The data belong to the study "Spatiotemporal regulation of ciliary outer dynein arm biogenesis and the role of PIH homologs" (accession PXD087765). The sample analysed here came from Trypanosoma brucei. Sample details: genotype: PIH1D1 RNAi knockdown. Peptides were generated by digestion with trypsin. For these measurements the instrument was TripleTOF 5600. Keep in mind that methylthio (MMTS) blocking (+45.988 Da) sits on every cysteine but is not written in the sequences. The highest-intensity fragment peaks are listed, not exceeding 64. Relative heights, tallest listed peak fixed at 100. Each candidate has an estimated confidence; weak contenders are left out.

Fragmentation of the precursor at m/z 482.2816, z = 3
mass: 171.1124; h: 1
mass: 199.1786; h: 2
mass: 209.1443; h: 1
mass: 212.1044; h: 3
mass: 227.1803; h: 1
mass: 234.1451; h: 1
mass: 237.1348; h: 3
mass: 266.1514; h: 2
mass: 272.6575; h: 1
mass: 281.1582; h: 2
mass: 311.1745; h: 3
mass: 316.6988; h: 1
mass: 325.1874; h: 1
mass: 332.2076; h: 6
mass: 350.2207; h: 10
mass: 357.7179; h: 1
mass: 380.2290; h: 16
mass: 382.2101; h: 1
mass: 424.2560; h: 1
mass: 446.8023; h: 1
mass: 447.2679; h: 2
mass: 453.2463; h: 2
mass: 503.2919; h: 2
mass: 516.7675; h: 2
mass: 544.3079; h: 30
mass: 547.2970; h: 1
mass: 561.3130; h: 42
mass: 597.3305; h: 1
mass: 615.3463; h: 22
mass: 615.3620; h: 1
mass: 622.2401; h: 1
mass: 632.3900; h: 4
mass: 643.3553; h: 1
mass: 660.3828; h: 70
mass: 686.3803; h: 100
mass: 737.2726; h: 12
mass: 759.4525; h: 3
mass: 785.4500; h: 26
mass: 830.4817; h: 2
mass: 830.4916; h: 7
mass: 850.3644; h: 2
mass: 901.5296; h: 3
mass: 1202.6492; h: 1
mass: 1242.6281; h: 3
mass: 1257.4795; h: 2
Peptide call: HVLPNVVAAPNVSK (prob. 99%)
Modifications: none
Calculated monoisotopic mass: 1443.8198 Da
Protein match: 40S ribosomal protein S17, putative (Tb11.01.3675, Q382Z8)
Residues: 119-132
Protein's organism: Trypanosoma brucei
Order not fixed by the main ion series: H1-V2, P10-V12, S13-K14
Interpreted peaks: y7 686.3803, b6 660.3828, b5 561.3130, y5 544.3079, y8 785.4500, y6 615.3463, b7 2+ 380.2290, b3 350.2207, b8 830.4916, b3-H2O 332.2076, a6 632.3900, b7 759.4525, b9 901.5296, PNV internal 311.1745, PN internal 212.1044, b2 237.1348, b4 447.2679, b5 2+ 281.1582, LPN internal 325.1874, y5 2+ 272.6575, b6-NH3 643.3553, APNV internal 382.2101, VLPN internal 424.2560, VA internal 171.1124, y2 234.1451, y6-H2O 597.3305